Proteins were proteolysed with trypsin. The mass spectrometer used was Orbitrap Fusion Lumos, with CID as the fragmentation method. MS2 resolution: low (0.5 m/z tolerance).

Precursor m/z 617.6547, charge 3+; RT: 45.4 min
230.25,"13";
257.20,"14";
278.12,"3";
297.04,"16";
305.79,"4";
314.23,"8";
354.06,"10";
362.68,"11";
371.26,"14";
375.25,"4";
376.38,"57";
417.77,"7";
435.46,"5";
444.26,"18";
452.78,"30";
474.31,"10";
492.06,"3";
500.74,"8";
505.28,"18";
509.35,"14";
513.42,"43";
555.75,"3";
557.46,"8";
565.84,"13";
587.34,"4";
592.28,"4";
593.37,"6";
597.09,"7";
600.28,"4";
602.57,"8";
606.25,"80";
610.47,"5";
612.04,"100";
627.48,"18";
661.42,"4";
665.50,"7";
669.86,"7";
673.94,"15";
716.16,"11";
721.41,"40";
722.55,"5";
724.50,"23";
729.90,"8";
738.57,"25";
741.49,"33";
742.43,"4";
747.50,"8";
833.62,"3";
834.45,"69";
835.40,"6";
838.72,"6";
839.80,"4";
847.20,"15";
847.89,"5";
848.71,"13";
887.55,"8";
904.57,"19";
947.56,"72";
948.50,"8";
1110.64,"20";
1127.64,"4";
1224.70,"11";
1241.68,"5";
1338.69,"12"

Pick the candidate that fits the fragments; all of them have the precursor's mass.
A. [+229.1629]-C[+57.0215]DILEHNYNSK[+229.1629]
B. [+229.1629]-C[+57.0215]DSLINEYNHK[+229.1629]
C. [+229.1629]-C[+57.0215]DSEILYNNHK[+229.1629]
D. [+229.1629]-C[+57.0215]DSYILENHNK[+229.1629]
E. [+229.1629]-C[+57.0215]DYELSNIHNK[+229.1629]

C, namely [+229.1629]-C[+57.0215]DSEILYNNHK[+229.1629]. In terms of matched b and y ions, the counts are 4 for A, 11 for B, 21 for C, 13 for D and 8 for E.

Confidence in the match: 99%
Fragment matches:
  376.38 y1
  513.42 y2
  257.20 y2²⁺
  627.48 y3
  314.23 y3²⁺
  741.49 y4
  371.26 y4²⁺
  904.57 y5
  452.78 y5²⁺
  509.35 y6²⁺
  565.84 y7²⁺
  673.94 y9²⁺
  505.28 b2
  592.28 b3
  721.41 b4
  834.45 b5
  417.77 b5²⁺
  947.56 b6
  474.31 b6²⁺
  1110.64 b7
  555.75 b7²⁺
  1224.70 b8
  1338.69 b9
  669.86 b9²⁺
  738.57 b10²⁺
  610.47 y3-NH3
  724.50 y4-NH3
  887.55 y5-NH3
  612.04 parent-H2O³⁺
  742.43 y4 iso1
  835.40 b5 iso1
  948.50 b6 iso1